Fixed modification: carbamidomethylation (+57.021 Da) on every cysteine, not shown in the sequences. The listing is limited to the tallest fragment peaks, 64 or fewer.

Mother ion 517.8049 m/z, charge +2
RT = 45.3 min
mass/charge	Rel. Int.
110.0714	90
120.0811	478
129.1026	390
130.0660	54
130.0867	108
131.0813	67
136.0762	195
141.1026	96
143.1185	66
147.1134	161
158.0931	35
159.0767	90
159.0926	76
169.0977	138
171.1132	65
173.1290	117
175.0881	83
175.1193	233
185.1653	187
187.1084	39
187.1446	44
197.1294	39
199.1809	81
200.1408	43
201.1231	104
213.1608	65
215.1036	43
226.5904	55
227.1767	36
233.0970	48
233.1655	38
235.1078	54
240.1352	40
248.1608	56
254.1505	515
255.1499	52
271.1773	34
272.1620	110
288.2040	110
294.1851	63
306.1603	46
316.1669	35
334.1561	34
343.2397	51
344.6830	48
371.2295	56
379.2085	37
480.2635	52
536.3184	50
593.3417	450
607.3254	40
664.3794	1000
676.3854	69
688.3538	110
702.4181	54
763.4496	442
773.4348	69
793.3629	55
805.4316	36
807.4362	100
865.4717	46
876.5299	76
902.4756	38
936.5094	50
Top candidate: ASLVAGFTIR (high, 99%)
Molecular formula: C47H79N13O13 | Bond coverage: 7 of 9 | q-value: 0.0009 | Source protein: ATP synthase subunit delta, chloroplastic (ATPD, Q9SSS9) | Observed mass: 1033.595 Da | Peptide ends: one end was not made by the enzyme | Order taken from the database: A1-S2, F7-T8
Fragment ions: 120.0811 (imm. F) | 131.0813 (a2) | 143.1185 (internal-VA-CO) | 158.0931 (y1-NH3) | 159.0767 (b2) | 171.1132 (internal-VA) | 173.1290 (internal-SL-CO) | 175.1193 (y1) | 185.1653 (internal-LV-CO) | 201.1231 (internal-SL) | 213.1608 (internal-LV) | 254.1505 (b3-H2O) | 271.1773 (y2-NH3) | 272.1620 (b3) | 288.2040 (y2) | 371.2295 (b4) | 536.3184 (y4) | 593.3417 (y5) | 664.3794 (y6) | 763.4496 (y7) | 876.5299 (y8)

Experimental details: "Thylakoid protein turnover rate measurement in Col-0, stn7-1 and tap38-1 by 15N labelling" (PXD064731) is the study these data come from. Organism of origin: Arabidopsis thaliana. Experimental condition: strain: Col-0; genotype: wild type; treatment: 15N metabolic labelling. Proteins were proteolysed with trypsin. Instrument = Orbitrap Exploris 240; fragmentation = HCD.